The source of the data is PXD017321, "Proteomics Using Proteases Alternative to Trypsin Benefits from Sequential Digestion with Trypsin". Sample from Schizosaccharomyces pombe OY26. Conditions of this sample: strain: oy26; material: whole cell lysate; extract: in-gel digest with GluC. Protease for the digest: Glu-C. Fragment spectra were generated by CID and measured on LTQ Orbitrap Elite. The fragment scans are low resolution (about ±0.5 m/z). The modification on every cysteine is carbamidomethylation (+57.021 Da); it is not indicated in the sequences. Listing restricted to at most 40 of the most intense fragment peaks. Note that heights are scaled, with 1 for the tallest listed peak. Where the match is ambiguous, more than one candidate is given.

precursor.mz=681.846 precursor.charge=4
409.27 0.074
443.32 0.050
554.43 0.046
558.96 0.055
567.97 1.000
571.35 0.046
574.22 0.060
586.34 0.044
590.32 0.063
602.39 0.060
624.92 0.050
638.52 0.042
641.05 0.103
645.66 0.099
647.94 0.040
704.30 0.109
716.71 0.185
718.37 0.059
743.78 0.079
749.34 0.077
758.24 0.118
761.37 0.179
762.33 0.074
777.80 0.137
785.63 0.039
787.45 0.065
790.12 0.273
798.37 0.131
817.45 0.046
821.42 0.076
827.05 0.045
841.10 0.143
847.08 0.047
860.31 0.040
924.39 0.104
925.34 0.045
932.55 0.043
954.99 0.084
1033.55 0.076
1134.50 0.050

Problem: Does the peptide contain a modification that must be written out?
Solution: Yes. Modification(s): oxidation on M2.

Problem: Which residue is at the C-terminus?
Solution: That is glutamate (E).

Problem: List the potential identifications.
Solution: GM[Oxidation]KFDRGYISPYFITDVKSQKVE - very strong, 99%

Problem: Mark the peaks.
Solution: 590.32 = y5+, 718.37 = y6+, 817.45 = y7+, 409.27 = y7++, 932.55 = y8+, 1033.55 = y9+, 777.80 = y13++, 798.37 = y20+++, 841.10 = y21+++, 586.34 = b10++, 716.71 = b12++, 790.12 = b13++

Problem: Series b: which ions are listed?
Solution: b10, b12 and b13.